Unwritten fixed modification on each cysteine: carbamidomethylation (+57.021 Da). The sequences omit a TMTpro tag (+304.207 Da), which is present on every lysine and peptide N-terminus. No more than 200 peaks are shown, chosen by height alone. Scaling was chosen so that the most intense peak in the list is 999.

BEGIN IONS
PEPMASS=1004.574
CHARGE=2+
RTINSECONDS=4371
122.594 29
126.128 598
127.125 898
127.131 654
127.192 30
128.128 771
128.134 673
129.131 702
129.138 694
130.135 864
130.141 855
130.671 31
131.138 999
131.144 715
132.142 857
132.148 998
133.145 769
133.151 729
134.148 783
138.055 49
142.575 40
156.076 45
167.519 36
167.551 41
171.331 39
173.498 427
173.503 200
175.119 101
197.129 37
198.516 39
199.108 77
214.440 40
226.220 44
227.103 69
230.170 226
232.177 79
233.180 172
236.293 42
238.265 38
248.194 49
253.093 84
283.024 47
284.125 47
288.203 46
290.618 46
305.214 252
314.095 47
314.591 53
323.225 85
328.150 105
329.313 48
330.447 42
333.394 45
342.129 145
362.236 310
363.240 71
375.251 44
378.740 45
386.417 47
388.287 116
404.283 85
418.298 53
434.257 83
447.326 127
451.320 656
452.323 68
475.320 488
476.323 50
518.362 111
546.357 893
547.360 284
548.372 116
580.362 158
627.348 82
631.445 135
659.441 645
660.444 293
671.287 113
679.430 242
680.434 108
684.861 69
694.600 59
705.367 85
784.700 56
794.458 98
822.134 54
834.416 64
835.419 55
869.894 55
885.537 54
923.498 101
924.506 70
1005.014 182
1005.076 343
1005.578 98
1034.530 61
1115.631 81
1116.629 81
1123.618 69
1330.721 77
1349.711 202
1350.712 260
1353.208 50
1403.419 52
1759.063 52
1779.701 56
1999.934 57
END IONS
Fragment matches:
451.320 y_1
580.362 y_2
679.430 y_3
794.458 y_4
923.498 y_5
1123.618 y_7
1349.711 y_9
362.236 b_1
475.320 b_2
546.357 b_3
659.441 b_4
885.537 b_6
447.326 a_2
518.362 a_3
631.445 a_4
199.108 PE-CO internal
227.103 PE internal
328.150 PET internal
671.287 PETVED internal
305.214 cleaved tag
126.128 reporter ion
127.125 reporter ion
127.131 reporter ion
128.128 reporter ion
128.134 reporter ion
129.131 reporter ion
129.138 reporter ion
130.135 reporter ion
130.141 reporter ion
131.138 reporter ion
131.144 reporter ion
132.142 reporter ion
132.148 reporter ion
133.145 reporter ion
133.151 reporter ion
134.148 reporter ion
363.240 b_1 M+1
452.323 y_1 M+1
476.323 b_2 M+1
547.360 b_3 M+1
660.444 b_4 M+1
680.434 y_3 M+1
924.506 y_5 M+1
1350.712 y_9 M+1
Best match: GIALPETVEDVEK
Chance of being right: 0.99
Modifications: only the fixed ones
Calculated monoisotopic mass: 2007.1385 Da
Backbone bonds with an ion: 10 of 12
From protein: Solute carrier family 22 member 3 (Slc22a3, O88446)
Protein positions: 517-529
Precursor neutral mass: 2007.133 Da
Residues the ladder does not order: P5-E6, T7-V8

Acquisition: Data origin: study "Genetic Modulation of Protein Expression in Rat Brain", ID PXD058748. Sample origin: Rattus norvegicus. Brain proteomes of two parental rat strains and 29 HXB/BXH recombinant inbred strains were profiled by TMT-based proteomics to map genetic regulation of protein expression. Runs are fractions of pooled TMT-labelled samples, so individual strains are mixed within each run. Sample conditions: material: whole brain. Cleaved with trypsin. Spectra were acquired by HCD fragmentation; the instrument was Orbitrap Fusion.